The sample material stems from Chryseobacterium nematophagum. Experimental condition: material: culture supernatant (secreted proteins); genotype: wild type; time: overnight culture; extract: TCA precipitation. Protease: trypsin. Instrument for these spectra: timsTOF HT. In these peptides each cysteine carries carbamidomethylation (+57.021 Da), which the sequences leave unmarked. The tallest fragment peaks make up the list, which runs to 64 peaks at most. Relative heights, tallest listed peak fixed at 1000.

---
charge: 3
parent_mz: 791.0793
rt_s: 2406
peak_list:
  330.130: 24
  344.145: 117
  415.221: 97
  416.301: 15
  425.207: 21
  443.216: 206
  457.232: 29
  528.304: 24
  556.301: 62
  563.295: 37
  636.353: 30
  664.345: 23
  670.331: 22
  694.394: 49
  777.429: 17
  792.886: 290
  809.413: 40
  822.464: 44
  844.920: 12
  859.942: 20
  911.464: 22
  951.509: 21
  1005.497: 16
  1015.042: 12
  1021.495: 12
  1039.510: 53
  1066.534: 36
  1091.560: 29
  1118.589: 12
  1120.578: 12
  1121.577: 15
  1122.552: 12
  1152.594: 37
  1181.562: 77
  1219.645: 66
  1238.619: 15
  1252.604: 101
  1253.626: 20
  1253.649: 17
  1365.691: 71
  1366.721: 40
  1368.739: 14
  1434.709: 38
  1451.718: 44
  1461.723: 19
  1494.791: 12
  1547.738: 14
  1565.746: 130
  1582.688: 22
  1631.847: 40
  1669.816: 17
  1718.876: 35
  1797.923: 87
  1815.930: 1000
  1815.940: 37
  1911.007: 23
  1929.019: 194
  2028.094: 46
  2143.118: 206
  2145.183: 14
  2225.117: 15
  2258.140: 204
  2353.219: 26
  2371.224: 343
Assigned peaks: 416.301 -> y3 | 694.394 -> y5 | 809.413 -> y6 | 1039.510 -> y8 | 1152.594 -> y9 | 1253.649 -> y10 | 1366.721 -> y11 | 1494.791 -> y12 | 1631.847 -> y13 | 1718.876 -> y14 | 859.942 -> y14(2+) | 1815.930 -> y15 | 1929.019 -> y16 | 2028.094 -> y17 | 2143.118 -> y18 | 2258.140 -> y19 | 344.145 -> b3 | 443.216 -> b4 | 556.301 -> b5 | 1005.497 -> b9 | 1118.589 -> b10 | 1219.645 -> b11 | 2225.117 -> b19 | 1021.495 -> y8-H2O | 1797.923 -> y15-H2O | 1911.007 -> y16-H2O | 1120.578 -> y19-H2O(2+) | 425.207 -> b4-H2O | 415.221 -> a4 | 528.304 -> a5 | 2371.224 -> p | 330.130 -> int. DDV | 563.295 -> int. PSHQI | 664.345 -> int. PSHQIT
Best hit: IDDVIPSHQITLETDYDRIK (prob. 99%)
PTMs: none
Elemental formula: C104H167N27O36
Theoretical neutral mass: 2370.2067 Da
Precursor mass error: +3.9 ppm
Neutral mass: 2370.216 Da
Residues the ladder does not order: E13-T14, Y16-D17, R18-I19